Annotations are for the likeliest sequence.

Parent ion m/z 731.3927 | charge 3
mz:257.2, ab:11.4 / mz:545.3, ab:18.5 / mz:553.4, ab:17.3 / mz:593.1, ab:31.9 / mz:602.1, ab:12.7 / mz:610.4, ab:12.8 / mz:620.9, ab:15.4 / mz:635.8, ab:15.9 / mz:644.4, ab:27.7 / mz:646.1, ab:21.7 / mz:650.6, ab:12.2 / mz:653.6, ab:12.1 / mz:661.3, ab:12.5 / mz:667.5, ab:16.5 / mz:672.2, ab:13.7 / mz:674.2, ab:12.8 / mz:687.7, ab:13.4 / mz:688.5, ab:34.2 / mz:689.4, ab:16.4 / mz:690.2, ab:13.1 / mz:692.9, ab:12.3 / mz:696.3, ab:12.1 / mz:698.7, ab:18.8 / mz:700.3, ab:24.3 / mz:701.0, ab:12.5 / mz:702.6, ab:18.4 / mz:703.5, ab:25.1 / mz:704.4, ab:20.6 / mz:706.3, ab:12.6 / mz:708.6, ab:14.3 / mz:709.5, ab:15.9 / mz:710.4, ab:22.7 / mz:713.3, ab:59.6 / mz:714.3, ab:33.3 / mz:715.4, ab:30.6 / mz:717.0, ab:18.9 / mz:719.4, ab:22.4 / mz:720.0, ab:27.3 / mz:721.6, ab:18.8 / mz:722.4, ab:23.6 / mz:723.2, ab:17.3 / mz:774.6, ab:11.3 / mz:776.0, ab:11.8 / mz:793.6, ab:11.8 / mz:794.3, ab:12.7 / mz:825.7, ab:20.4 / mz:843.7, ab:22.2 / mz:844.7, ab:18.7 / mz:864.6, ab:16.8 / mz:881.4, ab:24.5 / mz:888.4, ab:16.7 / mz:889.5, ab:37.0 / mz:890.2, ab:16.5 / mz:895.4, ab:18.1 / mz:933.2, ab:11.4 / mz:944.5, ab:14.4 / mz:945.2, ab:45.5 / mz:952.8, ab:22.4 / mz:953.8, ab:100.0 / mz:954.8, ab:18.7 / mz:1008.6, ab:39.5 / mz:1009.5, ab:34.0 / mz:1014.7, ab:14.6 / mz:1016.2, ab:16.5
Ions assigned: y4 = 545.3 | y5 = 644.4 | y7 = 843.7 | y10 2+ = 593.1 | b7 = 895.4 | b8 = 1008.6 | b16 2+ = 952.8
Best hit: RVDFETFLPMLQAVAK(+57.02)NR (confidence 70%)

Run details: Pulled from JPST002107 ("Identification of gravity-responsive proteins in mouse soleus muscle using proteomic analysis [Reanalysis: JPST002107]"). The sample derives from Mus musculus. Digestion of the proteins employed trypsin. Acquisition instrument: LTQ Orbitrap Elite. The fragment scans are low resolution (about ±0.5 m/z).